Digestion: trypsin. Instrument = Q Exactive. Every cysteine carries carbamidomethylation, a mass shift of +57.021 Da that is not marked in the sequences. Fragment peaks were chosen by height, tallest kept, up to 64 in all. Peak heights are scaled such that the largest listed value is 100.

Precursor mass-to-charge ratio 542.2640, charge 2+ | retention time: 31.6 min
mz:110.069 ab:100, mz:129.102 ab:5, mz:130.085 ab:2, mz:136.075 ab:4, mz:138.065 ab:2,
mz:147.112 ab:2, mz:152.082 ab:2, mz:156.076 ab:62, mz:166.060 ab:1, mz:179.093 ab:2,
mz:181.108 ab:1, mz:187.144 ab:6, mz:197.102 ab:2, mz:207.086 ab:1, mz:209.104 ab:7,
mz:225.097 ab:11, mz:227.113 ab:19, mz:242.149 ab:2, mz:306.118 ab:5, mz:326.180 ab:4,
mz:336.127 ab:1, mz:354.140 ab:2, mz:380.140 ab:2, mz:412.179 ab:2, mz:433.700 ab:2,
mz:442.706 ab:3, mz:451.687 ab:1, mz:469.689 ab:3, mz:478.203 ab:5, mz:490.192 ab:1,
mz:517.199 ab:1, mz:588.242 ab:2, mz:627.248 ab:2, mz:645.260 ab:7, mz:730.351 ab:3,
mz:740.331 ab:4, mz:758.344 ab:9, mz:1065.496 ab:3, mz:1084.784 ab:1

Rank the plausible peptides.
HSEYAGLVAH
Posterior probability: 99%

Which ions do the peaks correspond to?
{"immonium Y": 136.08, "y1-H2O": 138.07, "y1": 156.08, "a2": 197.10, "b2-H2O": 207.09, "y2-H2O": 209.10, "b2": 225.10, "y2": 227.11, "int. AGL": 242.15, "y3": 326.18, "b3-H2O": 336.13, "b3": 354.14, "b4": 517.20, "b5": 588.24, "b6-H2O": 627.25, "b6": 645.26, "a7": 730.35, "b7-H2O": 740.33, "b7": 758.34}

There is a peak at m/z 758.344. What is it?
You are looking at b7 at m/z 758.344, which corresponds to the first 7 residues (HSEYAGL), charge 1+.

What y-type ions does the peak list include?
y1, y2 and y3.

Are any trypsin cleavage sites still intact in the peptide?
No site was missed.